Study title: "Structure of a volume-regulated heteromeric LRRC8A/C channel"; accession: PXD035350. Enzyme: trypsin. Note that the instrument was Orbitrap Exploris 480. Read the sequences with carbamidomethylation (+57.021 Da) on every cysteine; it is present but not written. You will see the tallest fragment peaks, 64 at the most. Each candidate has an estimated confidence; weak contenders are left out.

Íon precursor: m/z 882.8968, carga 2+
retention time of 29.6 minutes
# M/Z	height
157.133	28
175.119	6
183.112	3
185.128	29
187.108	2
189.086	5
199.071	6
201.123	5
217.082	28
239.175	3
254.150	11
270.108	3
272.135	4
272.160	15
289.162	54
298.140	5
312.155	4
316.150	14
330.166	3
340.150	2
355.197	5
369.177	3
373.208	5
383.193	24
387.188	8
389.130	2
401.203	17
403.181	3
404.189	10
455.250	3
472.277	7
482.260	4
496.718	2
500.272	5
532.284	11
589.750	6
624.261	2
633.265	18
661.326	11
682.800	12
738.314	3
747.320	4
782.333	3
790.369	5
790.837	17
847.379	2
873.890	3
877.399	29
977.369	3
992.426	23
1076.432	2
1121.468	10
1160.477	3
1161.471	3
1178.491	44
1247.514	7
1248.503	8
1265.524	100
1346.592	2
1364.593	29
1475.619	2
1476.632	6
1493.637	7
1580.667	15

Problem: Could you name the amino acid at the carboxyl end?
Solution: Arginine, symbol R.

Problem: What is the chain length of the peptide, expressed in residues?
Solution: Residue count: 16.

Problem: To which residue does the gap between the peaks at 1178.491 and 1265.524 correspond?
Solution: The separation is 87.033, consistent with serine (S) at residue mass 87.032.

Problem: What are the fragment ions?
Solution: y(11) = 1265.524 | y(2) = 289.162 | y(10) = 1178.491 | y(7) = 877.399 | y(12) = 1364.593 | b(2) = 185.128 | a(2) = 157.133 | internal SE = 217.082 | b(4)-H2O = 383.193 | y(8) = 992.426 | y(11)++ = 633.265 | b(4) = 401.203 | y(14)++ = 790.837 | b(3) = 272.160 | y(14) = 1580.667 | internal SEV = 316.150 | y(12)++ = 682.800 | b(3)-H2O = 254.150 | y(4) = 532.284 | y(5) = 661.326 | y(9) = 1121.468 | y(3) = 404.189 | internal EEK = 387.188 | y(11)-NH3 = 1248.503 | y(13) = 1493.637 | a(5) = 472.277 | y(11)-H2O = 1247.514 | b(14) = 1476.632 | internal SE-H2O = 199.071 | y(1) = 175.119 | y(10)++ = 589.750 | y(6) = 790.369 | internal SE-CO = 189.086 | a(4) = 373.208 | internal LS = 201.123 | b(5) = 500.272 | internal SEV-H2O = 298.140 | y(13)++ = 747.320 | b(5)-H2O = 482.260 | internal LSE-H2O = 312.155 | y(2)-NH3 = 272.135 | internal EEK-H2O = 369.177 | y(10)-NH3 = 1161.471 | y(13)-H2O++ = 738.314 | prec-H2O++ = 873.890 | internal LSE = 330.166 | y(10)-H2O = 1160.477 | internal LS-H2O = 183.112 | internal SEVS = 403.181 | y(8)++ = 496.718 | internal SGED = 389.130 | internal VS = 187.108 | y(15)++ = 847.379 | y(13)-H2O = 1475.619 | y(12)-H2O = 1346.592 | y(11)-H2O++ = 624.261

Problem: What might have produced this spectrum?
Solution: ALSEVSGEDSEEKDNR - 0.99

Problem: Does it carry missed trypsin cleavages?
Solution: 1, C-terminal to K13.